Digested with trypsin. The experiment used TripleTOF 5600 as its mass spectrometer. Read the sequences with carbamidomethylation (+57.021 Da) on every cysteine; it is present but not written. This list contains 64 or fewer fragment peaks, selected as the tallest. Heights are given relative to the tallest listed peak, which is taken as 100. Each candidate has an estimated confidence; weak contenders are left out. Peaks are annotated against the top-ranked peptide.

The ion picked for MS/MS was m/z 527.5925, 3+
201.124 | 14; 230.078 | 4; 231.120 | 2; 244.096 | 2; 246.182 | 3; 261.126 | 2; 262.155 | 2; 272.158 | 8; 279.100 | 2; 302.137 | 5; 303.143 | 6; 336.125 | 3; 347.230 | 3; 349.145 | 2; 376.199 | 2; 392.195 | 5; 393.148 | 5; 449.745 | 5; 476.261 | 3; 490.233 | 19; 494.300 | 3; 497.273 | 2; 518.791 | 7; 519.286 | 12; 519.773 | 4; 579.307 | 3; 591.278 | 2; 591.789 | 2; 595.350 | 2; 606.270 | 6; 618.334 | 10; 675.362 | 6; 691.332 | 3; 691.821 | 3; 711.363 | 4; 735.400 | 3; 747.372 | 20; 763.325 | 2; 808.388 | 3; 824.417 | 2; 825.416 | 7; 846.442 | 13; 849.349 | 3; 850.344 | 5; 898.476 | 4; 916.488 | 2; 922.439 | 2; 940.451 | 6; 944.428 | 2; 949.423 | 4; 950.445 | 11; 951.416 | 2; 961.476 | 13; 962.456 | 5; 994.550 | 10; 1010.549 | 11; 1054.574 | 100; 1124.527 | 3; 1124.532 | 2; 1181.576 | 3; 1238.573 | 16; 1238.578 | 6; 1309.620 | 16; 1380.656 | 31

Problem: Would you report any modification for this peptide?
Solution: None.

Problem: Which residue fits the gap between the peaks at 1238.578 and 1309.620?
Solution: gap=71.042; residue=alanine (A); residue mass=71.037

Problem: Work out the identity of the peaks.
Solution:
201.124 → b2
262.155 → y2
272.158 → b3
376.199 → y3
490.233 → y4
591.278 → y10(2+)
618.334 → y5
747.372 → y6
846.442 → y7
944.428 → y8-17
961.476 → y8
1124.532 → y9
1181.576 → y10
1238.578 → y11
1309.620 → y12
1380.656 → y13

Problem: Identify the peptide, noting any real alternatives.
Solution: SLAAGGYDVEKNNSR
Conf.: almost certain
Could also be: n/a

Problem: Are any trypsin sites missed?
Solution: Count: 1. Location: after K11.

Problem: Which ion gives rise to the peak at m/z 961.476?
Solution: You are looking at y8 at m/z 961.476, which corresponds to the last 8 residues (DVEKNNSR), charge 1+.

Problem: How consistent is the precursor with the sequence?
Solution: The m/z calculates to 527.5936, so the error is -2.1 ppm.